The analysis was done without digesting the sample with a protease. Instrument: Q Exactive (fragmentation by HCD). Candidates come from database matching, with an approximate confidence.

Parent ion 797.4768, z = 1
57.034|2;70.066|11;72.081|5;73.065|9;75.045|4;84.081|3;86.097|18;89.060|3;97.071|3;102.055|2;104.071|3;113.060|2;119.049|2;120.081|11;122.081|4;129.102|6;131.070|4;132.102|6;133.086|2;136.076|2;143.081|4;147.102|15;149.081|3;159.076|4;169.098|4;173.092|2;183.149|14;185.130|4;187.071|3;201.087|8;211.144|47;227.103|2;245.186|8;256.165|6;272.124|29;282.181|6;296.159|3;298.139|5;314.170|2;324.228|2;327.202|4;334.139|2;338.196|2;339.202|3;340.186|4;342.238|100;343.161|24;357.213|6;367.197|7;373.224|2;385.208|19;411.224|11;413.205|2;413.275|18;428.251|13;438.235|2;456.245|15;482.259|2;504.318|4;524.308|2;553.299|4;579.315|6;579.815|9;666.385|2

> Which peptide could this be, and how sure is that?
- AEALAPLL (strong, 95%)

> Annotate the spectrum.
imm. P 70.066
imm. L/I 86.097
imm. E 102.055
y1 132.102
internal-AP 169.098
a2 173.092
internal-PL-CO 183.149
internal-AL 185.130
b2 201.087
internal-PL 211.144
y2 245.186
internal-ALA 256.165
b3 272.124
internal-LAP 282.181
internal-EAL-H2O 296.159
internal-EAL 314.170
y3-H2O 324.228
y3 342.238
a4 357.213
b4-H2O 367.197
b4 385.208
y4 413.275
a5 428.251
b5-H2O 438.235
b5 456.245
b6 553.299
b7 666.385

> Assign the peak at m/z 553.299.
What appears at m/z 553.299 is b6, namely the first 6 residues (AEALAP), charge 1+.

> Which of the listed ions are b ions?
b2, b3, b4, b5, b6 and b7.